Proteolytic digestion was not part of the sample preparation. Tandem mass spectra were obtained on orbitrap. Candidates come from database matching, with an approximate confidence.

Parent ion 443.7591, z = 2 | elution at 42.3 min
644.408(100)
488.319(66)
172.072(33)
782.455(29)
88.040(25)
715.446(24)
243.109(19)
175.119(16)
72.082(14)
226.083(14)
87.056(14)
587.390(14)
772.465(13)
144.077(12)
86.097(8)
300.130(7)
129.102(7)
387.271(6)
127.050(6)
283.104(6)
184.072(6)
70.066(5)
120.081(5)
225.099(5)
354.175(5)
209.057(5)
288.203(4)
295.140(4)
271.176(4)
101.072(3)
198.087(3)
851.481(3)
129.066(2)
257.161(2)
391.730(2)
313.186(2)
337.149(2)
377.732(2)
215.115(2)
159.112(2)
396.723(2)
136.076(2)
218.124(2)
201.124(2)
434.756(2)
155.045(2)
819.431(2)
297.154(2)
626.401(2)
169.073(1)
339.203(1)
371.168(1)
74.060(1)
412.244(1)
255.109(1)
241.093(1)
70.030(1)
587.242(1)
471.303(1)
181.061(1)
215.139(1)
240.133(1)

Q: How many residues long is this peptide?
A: It contains 9 residues.

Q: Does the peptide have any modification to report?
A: None.

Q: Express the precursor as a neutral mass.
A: Neutral mass: 885.504 Da; formula: (m/z − 1.00728) × 2.

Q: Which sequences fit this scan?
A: NGAGVTVLR
ID confidence: 0.99

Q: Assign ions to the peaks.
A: 644.408 y6+; 488.319 y4+; 172.072 b2+; 715.446 y7+; 243.109 b3+; 175.119 y1+; 72.082 imm(V); 226.083 b3-NH3+; 87.056 a1+; 587.390 y5+; 772.465 y8+; 144.077 a2+; 86.097 imm(L/I); 300.130 b4+; 387.271 y3+; 283.104 b4-NH3+; 225.099 b3-H2O+; 288.203 y2+; 271.176 y2-NH3+; 101.072 int(GA-CO); 129.066 int(GA); 377.732 y8-H2O++; 215.115 a3+; 201.124 int(VT); 434.756 prec-H2O++; 155.045 b2-NH3+; 626.401 y6-H2O+; 74.060 imm(T)

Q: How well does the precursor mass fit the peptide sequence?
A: Using the theoretical m/z of 443.7589, one obtains an error of +0.5 ppm.

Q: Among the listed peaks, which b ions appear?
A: b2, b3 and b4.

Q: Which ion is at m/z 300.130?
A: Peak m/z 300.130 -> b4+: the first 4 residues (NGAG), charge 1+.